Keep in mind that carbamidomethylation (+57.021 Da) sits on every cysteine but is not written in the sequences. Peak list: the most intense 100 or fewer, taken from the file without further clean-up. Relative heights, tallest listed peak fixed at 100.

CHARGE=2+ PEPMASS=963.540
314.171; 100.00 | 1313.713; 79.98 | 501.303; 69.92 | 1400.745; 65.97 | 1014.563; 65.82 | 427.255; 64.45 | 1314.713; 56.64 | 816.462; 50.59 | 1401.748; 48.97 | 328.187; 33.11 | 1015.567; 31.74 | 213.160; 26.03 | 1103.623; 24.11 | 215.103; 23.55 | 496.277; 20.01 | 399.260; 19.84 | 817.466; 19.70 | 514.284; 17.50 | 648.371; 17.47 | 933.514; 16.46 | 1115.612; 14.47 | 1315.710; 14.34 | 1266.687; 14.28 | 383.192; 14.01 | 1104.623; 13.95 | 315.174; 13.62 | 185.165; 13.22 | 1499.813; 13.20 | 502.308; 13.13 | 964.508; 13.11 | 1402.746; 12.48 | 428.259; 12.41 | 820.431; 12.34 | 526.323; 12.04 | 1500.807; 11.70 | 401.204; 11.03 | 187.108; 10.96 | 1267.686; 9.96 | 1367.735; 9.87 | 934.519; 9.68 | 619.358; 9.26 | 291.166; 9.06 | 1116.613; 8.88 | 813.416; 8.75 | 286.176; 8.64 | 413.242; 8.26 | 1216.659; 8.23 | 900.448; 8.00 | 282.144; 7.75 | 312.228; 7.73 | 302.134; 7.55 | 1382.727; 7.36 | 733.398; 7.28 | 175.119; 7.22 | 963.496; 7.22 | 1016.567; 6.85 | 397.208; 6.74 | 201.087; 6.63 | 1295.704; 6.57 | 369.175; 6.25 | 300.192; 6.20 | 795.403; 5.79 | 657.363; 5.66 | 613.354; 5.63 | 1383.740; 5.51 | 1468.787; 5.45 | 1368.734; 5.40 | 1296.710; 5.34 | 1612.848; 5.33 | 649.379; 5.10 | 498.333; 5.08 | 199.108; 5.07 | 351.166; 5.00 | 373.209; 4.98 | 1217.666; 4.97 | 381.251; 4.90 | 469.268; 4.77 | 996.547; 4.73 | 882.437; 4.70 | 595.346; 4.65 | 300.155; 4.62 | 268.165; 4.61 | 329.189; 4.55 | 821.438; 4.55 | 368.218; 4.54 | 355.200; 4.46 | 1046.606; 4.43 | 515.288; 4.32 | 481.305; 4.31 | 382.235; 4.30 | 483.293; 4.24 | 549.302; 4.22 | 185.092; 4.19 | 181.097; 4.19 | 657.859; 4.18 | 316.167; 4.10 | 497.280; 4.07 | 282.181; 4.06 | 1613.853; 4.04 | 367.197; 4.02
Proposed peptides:
- VDVLVSPTTPTPAFPLGSK | fairly high
Theoretical neutral mass: 1925.0510 Da | Explained intensity: 77% | Bonds covered: 12 of 18 | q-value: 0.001 | Source protein: Glutamyl-tRNA(Gln) amidotransferase subunit A (gatA, Q0RDI2) | Location: 424-442 | Organism: Frankia alni | Order not shown by the fragments: V1-D2, P10-T11, P12-A13, P15-L16, G17-K19
Labelled peaks: y3 291.166, y5 501.303, y6 648.371, y8 816.462, y10 1014.563, y11 1115.612, y12 1216.659, y13 1313.713, y13²⁺ 657.363, y14 1400.745, y15 1499.813, b2 215.103, b3 314.171, b4 427.255, b5 526.323, b6 613.354, y5-H2O 483.293, y10-H2O 996.547, y11-H2O²⁺ 549.302, y13-H2O 1295.704, y14-H2O 1382.727, b6-H2O 595.346, a2 187.108, a3 286.176, a4 399.260, int PT-H2O 181.097, int SP 185.092, int VL-CO 185.165, int PT 199.108, int VL 213.160, int PLG 268.165, int PTT-H2O 282.144, int LVS-H2O 282.181, int PTT 300.155, int LVS 300.192, int VLV 312.228, int PAF 316.167, int DVL 328.187, int PLGS 355.200, int PTPA 367.197, int PTTP 397.208, int TTPT 401.204, b3 iso1 315.174, int DVL iso1 329.189, b4 iso1 428.259, y5 iso1 502.308, y6 iso1 649.379, y13²⁺ iso1 657.859, y8 iso1 817.466, y10 iso1 1015.567, y10 iso2 1016.567, y11 iso1 1116.613, y12 iso1 1217.666, y13-H2O iso1 1296.710, y13 iso1 1314.713, y13 iso2 1315.710, y14-H2O iso1 1383.740, y14 iso1 1401.748, y14 iso2 1402.746, y15 iso1 1500.807

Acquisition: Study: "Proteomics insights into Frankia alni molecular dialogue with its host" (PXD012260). The sample was taken from Frankia alni ACN14a. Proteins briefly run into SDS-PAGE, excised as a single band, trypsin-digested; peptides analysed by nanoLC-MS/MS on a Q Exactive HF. Sample details: strain: ACN14a. For digestion, trypsin was used.